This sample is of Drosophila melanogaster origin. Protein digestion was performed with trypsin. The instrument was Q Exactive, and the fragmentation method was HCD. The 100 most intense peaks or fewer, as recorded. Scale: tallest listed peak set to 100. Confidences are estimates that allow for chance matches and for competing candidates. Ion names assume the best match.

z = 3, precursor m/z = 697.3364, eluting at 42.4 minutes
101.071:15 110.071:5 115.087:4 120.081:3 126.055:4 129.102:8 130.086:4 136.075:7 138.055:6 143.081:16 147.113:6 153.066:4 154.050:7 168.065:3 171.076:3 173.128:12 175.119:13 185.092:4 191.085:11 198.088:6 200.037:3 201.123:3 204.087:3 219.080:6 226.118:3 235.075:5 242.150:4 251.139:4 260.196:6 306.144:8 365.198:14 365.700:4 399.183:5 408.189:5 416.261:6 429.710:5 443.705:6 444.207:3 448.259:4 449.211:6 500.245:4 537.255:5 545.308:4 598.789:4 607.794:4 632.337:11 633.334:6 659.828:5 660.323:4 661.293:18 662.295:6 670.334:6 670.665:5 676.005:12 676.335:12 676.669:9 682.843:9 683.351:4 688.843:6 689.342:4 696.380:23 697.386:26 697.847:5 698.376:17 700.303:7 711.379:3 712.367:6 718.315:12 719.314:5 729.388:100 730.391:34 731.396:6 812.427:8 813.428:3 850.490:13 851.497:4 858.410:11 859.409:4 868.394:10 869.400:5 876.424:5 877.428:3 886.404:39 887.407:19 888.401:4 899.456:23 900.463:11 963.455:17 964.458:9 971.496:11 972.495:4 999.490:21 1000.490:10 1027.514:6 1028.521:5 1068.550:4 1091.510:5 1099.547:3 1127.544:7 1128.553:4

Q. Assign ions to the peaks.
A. Q immonium (101.071), Y immonium (136.075), y1 (175.119), int. PS (185.092), int. GPA (226.118), int. SM(ox) (235.075), int. LQ (242.150), y6++ (365.198), y6++ 13C (365.700), b7-H2O++ (399.183), b7++ (408.189), y3 (416.261), y7-H2O++ (429.710), b8++ (443.705), b8++ 13C (444.207), b3 (449.211), b9++ (500.245), y9-H2O++ (537.255), y4 (545.308), b11-H2O++ (598.789), b11++ (607.794), y5 (632.337), y5 13C (633.334), b5 (661.293), b5 13C (662.295), precursor-CH4SO+++ (676.005), precursor-CH4SO+++ 13C (676.335), precursor-CH4SO+++ 13C2 (676.669), b6-H2O (700.303), y6-H2O (711.379), y6-NH3 (712.367), b6 (718.315), b6 13C (719.314), y6 (729.388), y6 13C (730.391), y6 13C2 (731.396), y7-CH4SO (812.427), y7-CH4SO 13C (813.428), y7-H2O (858.410), y7-H2O 13C (859.409), b8-H2O (868.394), b8-H2O 13C (869.400), y7 (876.424), y7 13C (877.428), b8 (886.404), b8 13C (887.407), y16++ (899.456), y8 (963.455), y8 13C (964.458), a9 (971.496), a9 13C (972.495), b9 (999.490), b9 13C (1000.490), y9-CH4SO (1027.514), y9-CH4SO 13C (1028.521), y9 (1091.510), a10 (1099.547), b10 (1127.544), b10 13C (1128.553)

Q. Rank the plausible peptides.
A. EYRPDGPALQSM(ox)PSEQIR
Estimated confidence: 0.99
Not ruled out: none

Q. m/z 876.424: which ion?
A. For m/z 876.424, the assignment is y7: the last 7 residues (MPSEQIR), charge 1+.

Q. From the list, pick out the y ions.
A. y1, y3, y4, y5, y6, y7, y8, y9 and y16.

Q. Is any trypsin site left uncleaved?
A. No.